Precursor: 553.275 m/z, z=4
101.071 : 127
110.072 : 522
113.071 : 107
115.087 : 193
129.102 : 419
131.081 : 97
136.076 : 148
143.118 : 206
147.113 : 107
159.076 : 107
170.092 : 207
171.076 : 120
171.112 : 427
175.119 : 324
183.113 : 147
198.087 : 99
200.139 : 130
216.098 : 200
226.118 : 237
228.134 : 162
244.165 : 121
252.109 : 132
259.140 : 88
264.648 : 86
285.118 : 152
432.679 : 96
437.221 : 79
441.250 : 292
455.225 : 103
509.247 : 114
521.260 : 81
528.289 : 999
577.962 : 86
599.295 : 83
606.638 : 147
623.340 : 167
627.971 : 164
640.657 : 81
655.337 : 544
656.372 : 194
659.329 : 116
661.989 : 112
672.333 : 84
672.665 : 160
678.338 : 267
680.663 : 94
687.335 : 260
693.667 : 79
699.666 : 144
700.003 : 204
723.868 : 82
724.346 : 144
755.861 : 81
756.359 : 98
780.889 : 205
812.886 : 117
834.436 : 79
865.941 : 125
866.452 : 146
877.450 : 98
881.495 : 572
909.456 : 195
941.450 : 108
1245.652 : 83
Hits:
* IGGTSGINHPM[Oxidation]TM[Oxidation]PQKPQQR	99%
Monoisotopic mass: 2209.0732 Da; Intensity explained: 62%; Bond coverage: 10 of 19; Measured neutral mass: 2209.071 Da; Stretches of unproven order: S5-I7, P10-M13, P14-K16, P17-Q19
Fragment assignments:
y_1 175.119
y_4 528.289
y_4^2 264.648
y_7 881.495
y_7^2 441.250
y_11^2 687.335
y_12^2 755.861
y_13^2 812.886
y_16^2 941.450
y_16^3 627.971
y_18^3 680.663
y_19^3 699.666
b_2 171.112
b_3 228.134
y_11-64^2 655.337
y_12-64^2 723.868
y_13-64^2 780.889
y_16-64^2 909.456
b_6-18 455.225
a_2 143.118
a_3 200.139
internal-GT-28 131.081
internal-GT 159.076
internal-GGT-18 198.087
internal-GGT 216.098
internal-PQ 226.118
internal-NH 252.109
imm. Q 101.071
imm. H 110.072
y_19^3 13C 700.003
y_12^2 13C 756.359

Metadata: Taxon: Drosophila melanogaster. Proteins were cut into peptides with trypsin. Data were collected with HCD fragmentation on Q Exactive.